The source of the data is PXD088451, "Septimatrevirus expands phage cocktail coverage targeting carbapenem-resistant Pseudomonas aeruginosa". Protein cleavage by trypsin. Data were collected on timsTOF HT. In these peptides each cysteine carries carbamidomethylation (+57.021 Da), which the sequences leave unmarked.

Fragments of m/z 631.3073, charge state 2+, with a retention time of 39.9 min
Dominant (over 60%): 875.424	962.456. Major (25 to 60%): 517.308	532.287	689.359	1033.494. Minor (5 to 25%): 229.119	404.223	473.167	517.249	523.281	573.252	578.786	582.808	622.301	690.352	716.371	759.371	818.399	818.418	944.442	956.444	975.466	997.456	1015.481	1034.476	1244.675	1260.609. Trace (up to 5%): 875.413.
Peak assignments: 404.22 -> y3 | 517.31 -> y4 | 689.36 -> y6 | 818.40 -> y7 | 875.42 -> y8 | 962.46 -> y9 | 1033.49 -> y10 | 517.25 -> y10++ | 229.12 -> b2 | 573.25 -> b6 | 944.44 -> y9-H2O | 1015.48 -> y10-H2O | 622.30 -> parent-H2O++
Leading candidate: DIASGEGDLTQR, probability 99%
Modifications: none
Calculated mass: 1260.5946 Da
Precursor error: +4.3 ppm
Cleavages seen: 7 of 11
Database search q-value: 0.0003
Residues whose order the peaks leave open: D1-I2, G7-D8, T10-R12